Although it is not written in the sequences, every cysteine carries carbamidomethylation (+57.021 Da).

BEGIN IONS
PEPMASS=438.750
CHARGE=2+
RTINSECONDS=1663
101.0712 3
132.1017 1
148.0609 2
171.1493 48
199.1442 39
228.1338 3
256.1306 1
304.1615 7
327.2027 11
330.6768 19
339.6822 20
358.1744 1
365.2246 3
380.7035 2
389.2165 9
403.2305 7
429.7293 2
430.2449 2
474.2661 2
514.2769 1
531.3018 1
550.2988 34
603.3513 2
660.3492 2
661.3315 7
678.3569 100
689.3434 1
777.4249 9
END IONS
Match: VVQFVRE
Posterior probability: 99%
Close rivals: -
Modifications: none
Monoisotopic mass: 875.4865 Da
Share of listed intensity explained: 97%
Measured neutral mass: 875.485 Da
Residues the ladder does not order: none
Interpreted peaks: 101.0712 (imm(Q)); 148.0609 (y1); 171.1493 (a2); 199.1442 (b2); 228.1338 (int VQ); 304.1615 (y2); 327.2027 (b3); 330.6768 (y5-H2O++); 339.6822 (y5++); 365.2246 (b6++); 380.7035 (y6-NH3++); 389.2165 (y6++); 403.2305 (y3); 474.2661 (b4); 531.3018 (int QFVR); 550.2988 (y4); 660.3492 (y5-H2O); 661.3315 (y5-NH3); 678.3569 (y5); 777.4249 (y6)

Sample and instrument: Conditions of this sample: run type: standard. Spectra were acquired by HCD fragmentation. No biological sample was used; the peptides were synthesised.